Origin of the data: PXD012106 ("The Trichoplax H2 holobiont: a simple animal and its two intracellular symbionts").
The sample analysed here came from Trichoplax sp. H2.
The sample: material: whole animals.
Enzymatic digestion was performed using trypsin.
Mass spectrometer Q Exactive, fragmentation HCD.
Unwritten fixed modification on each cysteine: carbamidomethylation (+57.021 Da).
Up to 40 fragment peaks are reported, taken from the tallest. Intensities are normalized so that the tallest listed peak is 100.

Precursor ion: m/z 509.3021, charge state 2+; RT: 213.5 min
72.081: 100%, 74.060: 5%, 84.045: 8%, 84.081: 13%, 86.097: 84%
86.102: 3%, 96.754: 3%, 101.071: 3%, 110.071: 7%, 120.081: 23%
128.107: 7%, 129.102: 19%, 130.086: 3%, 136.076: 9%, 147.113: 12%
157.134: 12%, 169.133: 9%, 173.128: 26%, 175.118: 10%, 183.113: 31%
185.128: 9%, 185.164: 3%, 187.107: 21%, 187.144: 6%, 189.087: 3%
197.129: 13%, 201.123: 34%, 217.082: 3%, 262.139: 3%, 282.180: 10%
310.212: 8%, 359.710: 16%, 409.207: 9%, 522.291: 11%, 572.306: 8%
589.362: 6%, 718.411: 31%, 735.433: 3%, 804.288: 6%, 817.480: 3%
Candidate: VTVPVLFDK
ID confidence: 0.99
Mods: none
Error: -1.0 ppm
Backbone bonds with an ion: 6 of 8
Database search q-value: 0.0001
Protein match: GST C-terminal domain-containing protein (TRIADDRAFT_24899, B3RX23)
Residues: 128-136
Observed mass: 1016.590 Da
Order taken from the database: V1-T2, P4-V5
Explained peaks:
72.081: 100% (Imm-V), 74.060: 5% (Imm-T), 84.045: 8% (none), 84.081: 13% (Imm-K-NH3), 86.097: 84% (Imm-L/I)
86.102: 3% (none), 96.754: 3% (none), 101.071: 3% (none), 110.071: 7% (none), 120.081: 23% (Imm-F)
128.107: 7% (none), 129.102: 19% (y1-H2O), 130.086: 3% (y1-NH3), 136.076: 9% (none), 147.113: 12% (y1)
157.134: 12% (none), 169.133: 9% (internal VP-CO), 173.128: 26% (a2), 175.118: 10% (none), 183.113: 31% (b2-H2O)
185.128: 9% (none), 185.164: 3% (none), 187.107: 21% (none), 187.144: 6% (none), 189.087: 3% (none)
197.129: 13% (internal VP), 201.123: 34% (b2), 217.082: 3% (none), 262.139: 3% (y2), 282.180: 10% (b3-H2O)
310.212: 8% (internal PVL), 359.710: 16% (y6^2+), 409.207: 9% (y3), 522.291: 11% (y4), 572.306: 8% (internal PVLFD)
589.362: 6% (none), 718.411: 31% (y6), 735.433: 3% (none), 804.288: 6% (none), 817.480: 3% (y7)